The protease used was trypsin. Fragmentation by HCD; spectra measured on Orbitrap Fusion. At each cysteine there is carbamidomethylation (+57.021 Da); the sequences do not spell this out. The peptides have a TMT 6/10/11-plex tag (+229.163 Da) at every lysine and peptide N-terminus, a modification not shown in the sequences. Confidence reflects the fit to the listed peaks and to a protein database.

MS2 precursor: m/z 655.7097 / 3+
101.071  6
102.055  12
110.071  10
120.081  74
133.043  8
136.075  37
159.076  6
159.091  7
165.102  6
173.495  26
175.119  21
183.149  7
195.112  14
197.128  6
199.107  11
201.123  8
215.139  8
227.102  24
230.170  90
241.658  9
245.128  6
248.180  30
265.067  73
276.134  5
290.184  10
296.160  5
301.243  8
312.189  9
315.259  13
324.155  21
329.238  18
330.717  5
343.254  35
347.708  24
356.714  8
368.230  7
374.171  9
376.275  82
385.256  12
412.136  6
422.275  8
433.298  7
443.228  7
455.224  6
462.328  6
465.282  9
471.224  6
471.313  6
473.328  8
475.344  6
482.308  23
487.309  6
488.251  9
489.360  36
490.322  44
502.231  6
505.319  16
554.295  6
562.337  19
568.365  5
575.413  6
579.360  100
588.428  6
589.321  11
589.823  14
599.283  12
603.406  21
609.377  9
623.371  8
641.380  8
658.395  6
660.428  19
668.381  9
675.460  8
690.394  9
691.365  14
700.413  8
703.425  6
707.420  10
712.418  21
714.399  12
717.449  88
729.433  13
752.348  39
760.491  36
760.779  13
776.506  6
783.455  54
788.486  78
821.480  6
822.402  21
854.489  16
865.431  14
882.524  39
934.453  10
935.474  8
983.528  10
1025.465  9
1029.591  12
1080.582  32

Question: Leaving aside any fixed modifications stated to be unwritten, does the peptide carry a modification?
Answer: No reportable modification.

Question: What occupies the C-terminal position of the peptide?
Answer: Arginine [R].

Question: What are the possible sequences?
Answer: LFIGGAPPEFQPPPLR
Confidence in the match: 0.99
Close rivals: none in contention

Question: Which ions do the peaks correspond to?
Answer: 175.119: y(1)+; 385.256: y(3)+; 482.308: y(4)+; 241.658: y(4)++; 579.360: y(5)+; 290.184: y(5)++; 707.420: y(6)+; 854.489: y(7)+; 983.528: y(8)+; 1080.582: y(9)+; 589.321: y(10)++; 343.254: b(1)+; 490.322: b(2)+; 603.406: b(3)+; 660.428: b(4)+; 717.449: b(5)+; 788.486: b(6)+; 368.230: y(3)-NH3+; 465.282: y(4)-NH3+; 562.337: y(5)-NH3+; 690.394: y(6)-NH3+; 315.259: a(1)+; 462.328: a(2)+; 575.413: a(3)+; 760.491: a(6)+; 324.155: internal-PPE; 374.171: internal-PEF; 471.224: internal-PPEF; 502.231: internal-PEFQ; 599.283: internal-PPEFQ; 101.071: imm(Q); 102.055: imm(E); 120.081: imm(F); 230.170: whole tag; 589.823: y(10)++ isotope

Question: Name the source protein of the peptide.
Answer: Laminin subunit alpha-2 (A0A8D1AS40), residues 2769 to 2784; number of other genes with the same peptide: 23.

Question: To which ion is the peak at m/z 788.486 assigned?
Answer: What appears at m/z 788.486 is b(6)+, namely the first 6 residues (LFIGGA), charge 1+.

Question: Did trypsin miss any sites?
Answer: No site was missed.

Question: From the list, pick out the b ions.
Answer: b1, b2, b3, b4, b5 and b6.